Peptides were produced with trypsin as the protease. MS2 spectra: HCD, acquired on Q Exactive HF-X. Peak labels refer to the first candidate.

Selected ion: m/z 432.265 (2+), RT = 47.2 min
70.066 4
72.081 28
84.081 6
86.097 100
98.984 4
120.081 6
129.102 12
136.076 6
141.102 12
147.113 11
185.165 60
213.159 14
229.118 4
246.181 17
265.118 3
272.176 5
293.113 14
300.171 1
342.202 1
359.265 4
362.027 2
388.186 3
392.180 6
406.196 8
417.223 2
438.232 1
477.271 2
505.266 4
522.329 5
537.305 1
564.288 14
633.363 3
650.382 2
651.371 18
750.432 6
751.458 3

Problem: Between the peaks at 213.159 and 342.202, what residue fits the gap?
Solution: The residue mass of glutamate (E) is 129.043, which matches the gap of 129.043.

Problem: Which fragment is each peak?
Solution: 147.113 = y1 +K, 246.181 = y2 +V, 359.265 = y3 +I, 522.329 = y4 +Y, 651.371 = y5 +E, 750.432 = y6 +V, 213.159 = b2 +LV, 342.202 = b3 +E, 505.266 = b4 +Y, 129.102 = y1-H2O, 633.363 = y5-H2O, 185.165 = a2, 477.271 = a4, 229.118 = int VE, 265.118 = int EY-CO, 293.113 = int EY, 388.186 = int EYI-H2O, 392.180 = int VEY, 406.196 = int EYI, 72.081 = immonium V, 84.081 = immonium K-NH3, 86.097 = immonium L/I, 136.076 = immonium Y

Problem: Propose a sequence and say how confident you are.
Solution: LVEYIVK - secure

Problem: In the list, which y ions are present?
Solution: y1, y2, y3, y4, y5 and y6.